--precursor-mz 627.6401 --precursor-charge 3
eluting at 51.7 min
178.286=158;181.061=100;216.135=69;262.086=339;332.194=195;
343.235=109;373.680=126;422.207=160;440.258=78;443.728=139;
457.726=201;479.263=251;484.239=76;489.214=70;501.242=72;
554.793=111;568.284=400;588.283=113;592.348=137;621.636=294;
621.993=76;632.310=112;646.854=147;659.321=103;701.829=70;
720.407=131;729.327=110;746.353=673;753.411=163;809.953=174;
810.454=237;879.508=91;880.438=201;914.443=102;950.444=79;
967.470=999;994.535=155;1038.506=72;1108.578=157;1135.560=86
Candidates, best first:
#1 SKVDMANPASC(cam)QLFGQK	confident
Mods: carbamidomethylation on C11
Calculated monoisotopic mass: 1879.8921 Da
Explained intensity: 65%
From protein: HTH-type transcriptional regulatory protein TyrR (tyrR, P07604)
Position in protein: 100-116
Taxon: Escherichia coli
Order not shown by the fragments: S1-K2, V3-A6, G15-K17
Assigned peaks:
216.135  b2
332.194  y3
373.680  b7++
422.207  b8++
457.726  b9++
479.263  y4
484.239  y8++
501.242  b10++
568.284  y10++
592.348  y5
621.636  p-H2O+++
632.310  b6
701.829  b13++
720.407  y6
729.327  b7-NH3
746.353  b7
880.438  y7
914.443  b9
950.444  y8-NH3
967.470  y8
1038.506  y9
1135.560  y10
Likely also present: NM(ox)INVALNNGTLQHPVK (3+, m/z 627.00): b2 262.086, y3 343.235, b4 489.214, b5 588.283, b6 659.321, y8 879.508

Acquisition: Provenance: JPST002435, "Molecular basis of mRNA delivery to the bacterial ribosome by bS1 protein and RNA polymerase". The sample is from Escherichia coli. The sample: fraction: peptide SEC fraction 10. Digestion enzyme: trypsin. Instrument: Orbitrap Fusion Lumos; fragmentation: HCD.